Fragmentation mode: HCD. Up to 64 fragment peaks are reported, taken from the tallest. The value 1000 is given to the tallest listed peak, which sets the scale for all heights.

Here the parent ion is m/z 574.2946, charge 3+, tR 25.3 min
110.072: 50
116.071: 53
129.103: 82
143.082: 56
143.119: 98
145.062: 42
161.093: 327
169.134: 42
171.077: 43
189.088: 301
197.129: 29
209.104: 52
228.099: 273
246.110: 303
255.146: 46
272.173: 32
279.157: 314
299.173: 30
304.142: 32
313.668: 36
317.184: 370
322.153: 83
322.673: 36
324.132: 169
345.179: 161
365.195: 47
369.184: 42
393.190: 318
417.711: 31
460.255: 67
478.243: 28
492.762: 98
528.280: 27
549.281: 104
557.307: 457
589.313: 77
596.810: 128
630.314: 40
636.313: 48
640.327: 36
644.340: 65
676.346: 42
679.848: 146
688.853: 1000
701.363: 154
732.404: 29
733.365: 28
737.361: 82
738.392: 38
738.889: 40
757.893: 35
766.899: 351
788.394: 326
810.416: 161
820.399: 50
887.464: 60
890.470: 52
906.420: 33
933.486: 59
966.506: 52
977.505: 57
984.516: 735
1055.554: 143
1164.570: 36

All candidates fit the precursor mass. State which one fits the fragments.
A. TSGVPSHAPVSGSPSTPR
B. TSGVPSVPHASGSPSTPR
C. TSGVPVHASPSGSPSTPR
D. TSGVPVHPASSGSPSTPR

The answer is A, TSGVPSHAPVSGSPSTPR. Matched b and y ions per candidate: 27 for A, 19 for B, 18 for C and 18 for D.

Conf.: high, 99%
Peaks accounted for:
688.853: y14++
984.516: y10
557.307: y5
317.184: a4
766.899: y16++
161.093: a2
788.394: y8
393.190: internal-PSHA
279.157: y5++
246.110: b3
189.088: b2
228.099: b3-H2O
345.179: b4
810.416: y17++
701.363: y7
679.848: y14-H2O++
1055.554: y11
596.810: y12++
492.762: y10++
322.153: internal-PSH
737.361: b8
589.313: internal-PSHAPV
460.255: y4
644.340: y6
887.464: y9
933.486: b10
209.104: internal-HA
966.506: y10-H2O
110.072: Imm-H
255.146: y2-NH3
171.077: b2-H2O
369.184: b8++
169.134: internal-VP-CO
145.062: internal-SG
738.889: y15++ M+1
738.392: y15++
1164.570: b13
313.668: y6-H2O++
322.673: y6++
640.327: y13++
757.893: y16-H2O++
304.142: internal-PSH-H2O
272.173: y2
417.711: b9++
197.129: internal-VP
528.280: y11++